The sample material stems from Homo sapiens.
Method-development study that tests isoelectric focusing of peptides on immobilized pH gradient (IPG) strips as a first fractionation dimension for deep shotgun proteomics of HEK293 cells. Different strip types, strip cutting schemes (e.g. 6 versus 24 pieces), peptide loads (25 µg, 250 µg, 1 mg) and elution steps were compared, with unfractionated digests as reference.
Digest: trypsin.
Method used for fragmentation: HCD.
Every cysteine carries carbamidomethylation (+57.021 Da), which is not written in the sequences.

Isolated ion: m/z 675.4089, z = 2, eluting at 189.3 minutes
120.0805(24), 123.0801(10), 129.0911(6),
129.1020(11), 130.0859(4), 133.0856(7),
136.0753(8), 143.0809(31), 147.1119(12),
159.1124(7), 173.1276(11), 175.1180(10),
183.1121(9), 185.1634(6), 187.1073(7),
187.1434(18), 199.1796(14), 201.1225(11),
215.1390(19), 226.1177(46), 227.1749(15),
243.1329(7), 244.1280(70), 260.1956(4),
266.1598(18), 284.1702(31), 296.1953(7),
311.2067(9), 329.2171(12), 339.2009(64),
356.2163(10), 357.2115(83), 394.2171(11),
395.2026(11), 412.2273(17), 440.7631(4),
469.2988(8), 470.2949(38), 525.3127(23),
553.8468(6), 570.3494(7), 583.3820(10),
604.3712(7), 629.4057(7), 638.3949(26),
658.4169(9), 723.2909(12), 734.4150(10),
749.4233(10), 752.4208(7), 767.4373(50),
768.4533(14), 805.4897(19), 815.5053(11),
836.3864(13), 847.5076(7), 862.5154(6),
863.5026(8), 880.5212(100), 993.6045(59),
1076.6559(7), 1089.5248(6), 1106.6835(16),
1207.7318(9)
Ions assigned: {"147.1119": "y1 +K", "284.1702": "y2 +H", "412.2273": "y3 +Q", "525.3127": "y4 +L", "638.3949": "y5 +L", "767.4373": "y6 +E", "880.5212": "y7 +L", "440.7631": "y7++", "993.6045": "y8 +I", "1106.6835": "y9 +L", "553.8468": "y9++", "1207.7318": "y10 +T", "604.3712": "y10++", "143.0809": "b1 +[Carbamyl]-V", "244.1280": "b2 +T", "357.2115": "b3 +L", "470.2949": "b4 +I", "583.3820": "b5 +L", "129.1020": "y1-H2O", "130.0859": "y1-NH3", "266.1598": "y2-H2O", "394.2171": "y3-H2O", "395.2026": "y3-NH3", "749.4233": "y6-H2O", "862.5154": "y7-H2O", "226.1177": "b2-H2O", "339.2009": "b3-H2O", "329.2171": "a3", "187.1434": "TL-CO internal", "199.1796": "LI-CO internal", "215.1390": "TL internal", "227.1749": "LI internal", "243.1329": "LE internal", "356.2163": "ILE internal", "469.2988": "LILE internal"}
Match: [Carbamyl]-VTLILELLQHK
Probability correct: 99%
Chemical formula: C62H108N16O17
Monoisotopic mass: 1348.8078 Da
Mass error: -3.4 ppm
Explained intensity: 76%
Backbone bonds with an ion: 10 of 10
Observed mass: 1348.803 Da
Order not fixed by the main ion series: none